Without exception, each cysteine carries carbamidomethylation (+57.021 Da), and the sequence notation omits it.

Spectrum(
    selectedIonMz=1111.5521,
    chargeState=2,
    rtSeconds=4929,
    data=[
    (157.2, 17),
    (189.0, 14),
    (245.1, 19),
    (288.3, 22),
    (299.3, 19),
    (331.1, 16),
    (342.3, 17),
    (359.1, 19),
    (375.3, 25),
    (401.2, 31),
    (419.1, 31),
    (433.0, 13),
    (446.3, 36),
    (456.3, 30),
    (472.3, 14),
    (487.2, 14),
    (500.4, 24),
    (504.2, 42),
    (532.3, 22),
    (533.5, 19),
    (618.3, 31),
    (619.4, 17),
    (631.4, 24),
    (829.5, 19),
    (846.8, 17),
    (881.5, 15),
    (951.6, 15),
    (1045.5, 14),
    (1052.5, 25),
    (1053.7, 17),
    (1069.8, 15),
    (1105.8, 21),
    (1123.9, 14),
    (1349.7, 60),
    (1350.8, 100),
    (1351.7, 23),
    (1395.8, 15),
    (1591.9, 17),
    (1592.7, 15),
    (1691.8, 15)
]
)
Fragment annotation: y2 at 288.3, y3 at 375.3, y4 at 446.3, y6 at 618.3, y10 at 1052.5, y13 at 1349.7, y16 at 1591.9, b2 at 245.1, b5 at 532.3, b6 at 631.4, y1-H2O at 157.2, b3-NH3 at 359.1, a5 at 504.2, y6 isotope at 619.4, y10 isotope at 1053.7
Proposed sequence: LMMGVVGGQPVTATFDGDASLR (very high)
PTMs: none; Monoisotopic mass: 2221.0871 Da; Precursor error: +1.1 ppm; Matched intensity: 42%; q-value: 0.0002; Organism: Methylorubrum extorquens

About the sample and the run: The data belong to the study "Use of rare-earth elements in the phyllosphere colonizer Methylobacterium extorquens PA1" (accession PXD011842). The sample was sourced from Methylorubrum extorquens PA1. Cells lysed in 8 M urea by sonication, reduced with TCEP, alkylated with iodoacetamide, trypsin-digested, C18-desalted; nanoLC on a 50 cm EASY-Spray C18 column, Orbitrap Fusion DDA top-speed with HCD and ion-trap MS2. The protease here was trypsin. Peptides were fragmented with HCD and the spectra were recorded on Orbitrap Fusion. Low-resolution MS/MS; allow 0.5 m/z on fragment masses.